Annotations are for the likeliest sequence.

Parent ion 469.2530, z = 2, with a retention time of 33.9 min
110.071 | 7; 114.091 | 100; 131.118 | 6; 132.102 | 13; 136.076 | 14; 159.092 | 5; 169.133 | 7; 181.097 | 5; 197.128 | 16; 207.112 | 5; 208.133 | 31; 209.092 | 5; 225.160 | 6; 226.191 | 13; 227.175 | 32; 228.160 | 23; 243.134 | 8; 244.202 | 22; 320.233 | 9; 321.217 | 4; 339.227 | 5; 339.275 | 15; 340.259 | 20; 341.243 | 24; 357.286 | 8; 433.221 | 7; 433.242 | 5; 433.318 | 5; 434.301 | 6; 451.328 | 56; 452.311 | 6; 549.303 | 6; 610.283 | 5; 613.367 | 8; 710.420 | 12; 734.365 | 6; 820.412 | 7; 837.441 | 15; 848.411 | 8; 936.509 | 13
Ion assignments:
y1 +I: 132.102
b2 +VP: 197.128
b6: 549.303
y1-H2O: 114.091
y2-H2O: 243.134
y8-H2O: 820.412
a2: 169.133
Rank 1: VPPPSAQEI [very likely]
Elemental formula: C42H68N10O14; Precursor error: -0.2 ppm; Bond coverage: 3 of 8; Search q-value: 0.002; Protein: Homocysteine-responsive endoplasmic reticulum-resident ubiquitin-like domain member 1 protein (HERPUD1, Q15011); Location: 196-204; Organism: Homo sapiens; Observed mass: 936.491 Da; Order taken from the database: V1-P2, P3-A6, Q7-E8

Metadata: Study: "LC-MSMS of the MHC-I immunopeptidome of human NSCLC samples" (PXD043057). Sample: Homo sapiens. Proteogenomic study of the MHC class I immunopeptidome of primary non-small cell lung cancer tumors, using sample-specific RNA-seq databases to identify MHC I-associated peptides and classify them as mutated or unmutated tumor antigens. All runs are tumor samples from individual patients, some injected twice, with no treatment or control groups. Sample conditions: material: lung tumor tissue; clinical group: non-small cell lung carcinoma; extract: MHC class I immunoprecipitation (W6/32), eluted peptides. Protease digestion: not performed. Instrument = orbitrap.